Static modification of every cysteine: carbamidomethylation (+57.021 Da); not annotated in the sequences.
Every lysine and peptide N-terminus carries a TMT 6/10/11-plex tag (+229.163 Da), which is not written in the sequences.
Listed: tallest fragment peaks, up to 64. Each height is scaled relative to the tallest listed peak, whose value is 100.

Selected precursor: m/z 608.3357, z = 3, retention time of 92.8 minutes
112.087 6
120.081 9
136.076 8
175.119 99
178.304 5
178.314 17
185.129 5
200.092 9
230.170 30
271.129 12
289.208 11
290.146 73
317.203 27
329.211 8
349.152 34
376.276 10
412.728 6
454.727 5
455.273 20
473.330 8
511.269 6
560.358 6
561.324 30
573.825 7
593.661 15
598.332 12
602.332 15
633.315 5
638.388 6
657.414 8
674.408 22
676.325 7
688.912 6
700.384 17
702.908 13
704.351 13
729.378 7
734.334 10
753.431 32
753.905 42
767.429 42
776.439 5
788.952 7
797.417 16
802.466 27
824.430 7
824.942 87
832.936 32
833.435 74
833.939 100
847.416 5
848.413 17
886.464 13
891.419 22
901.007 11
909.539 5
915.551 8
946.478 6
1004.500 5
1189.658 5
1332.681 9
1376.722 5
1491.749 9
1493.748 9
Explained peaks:
112.09 Imm-R-NH3
120.08 Imm-F
175.12 y1
230.17 cleaved tag
289.21 a1
290.15 y2
317.20 b1
454.73 y8++
511.27 y9++
561.32 b3
602.33 prec-H2O+++
674.41 b4
753.91 y13++
802.47 b5
891.42 y8-NH3
915.55 b6
1004.50 y9-NH3
Call: SPFIQIPLGVTEDR with a sodium ion in place of a proton (+21.982 Da) (unlocalised)
Confidence: 90%
Close rivals: none

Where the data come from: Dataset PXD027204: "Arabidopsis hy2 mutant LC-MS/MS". Species sampled: Arabidopsis thaliana. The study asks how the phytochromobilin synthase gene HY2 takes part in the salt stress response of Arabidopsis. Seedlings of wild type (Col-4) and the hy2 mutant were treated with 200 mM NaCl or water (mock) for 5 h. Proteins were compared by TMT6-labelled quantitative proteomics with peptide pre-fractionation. Experimental condition: strain: Col-4; material: seedlings; genotype: wild type; medium: half-strength Murashige and Skoog, 1% sucrose, agar; fraction: 5. Proteins were proteolysed with trypsin. Recorded with HCD fragmentation (instrument: Orbitrap Fusion Lumos).